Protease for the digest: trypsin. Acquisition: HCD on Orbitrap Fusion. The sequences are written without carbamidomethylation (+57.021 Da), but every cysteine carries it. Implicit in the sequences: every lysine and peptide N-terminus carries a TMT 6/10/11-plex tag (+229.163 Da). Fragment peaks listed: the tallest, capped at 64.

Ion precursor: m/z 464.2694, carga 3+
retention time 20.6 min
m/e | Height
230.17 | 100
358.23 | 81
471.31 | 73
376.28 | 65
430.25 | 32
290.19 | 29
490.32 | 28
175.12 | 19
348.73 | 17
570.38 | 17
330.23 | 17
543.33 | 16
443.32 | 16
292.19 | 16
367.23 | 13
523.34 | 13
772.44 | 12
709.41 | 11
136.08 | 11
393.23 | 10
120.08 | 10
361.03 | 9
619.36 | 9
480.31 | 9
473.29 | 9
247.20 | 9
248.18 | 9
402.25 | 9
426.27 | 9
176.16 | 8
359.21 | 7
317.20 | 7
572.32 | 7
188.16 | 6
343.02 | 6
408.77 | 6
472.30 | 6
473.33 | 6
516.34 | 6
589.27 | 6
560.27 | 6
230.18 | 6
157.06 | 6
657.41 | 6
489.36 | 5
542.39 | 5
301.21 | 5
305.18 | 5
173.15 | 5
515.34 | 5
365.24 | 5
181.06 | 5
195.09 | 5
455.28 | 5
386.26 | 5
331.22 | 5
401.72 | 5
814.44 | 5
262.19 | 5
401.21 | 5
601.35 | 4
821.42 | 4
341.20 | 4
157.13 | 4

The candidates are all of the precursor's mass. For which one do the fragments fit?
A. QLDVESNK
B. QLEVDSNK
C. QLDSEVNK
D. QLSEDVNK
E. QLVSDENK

Selected: E, QLVSDENK. Matched b and y ions per candidate: 5 for A, 5 for B, 4 for C, 4 for D and 9 for E.

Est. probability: 99%
Marked peaks:
230.17 intact tag
330.23 a1
358.23 b1
376.28 y1
443.32 a2
471.31 b2
473.29 y2-NH3
490.32 y2
542.39 a3
570.38 b3
601.35 y3-H2O
619.36 y3
657.41 b4
772.44 b5
821.42 y5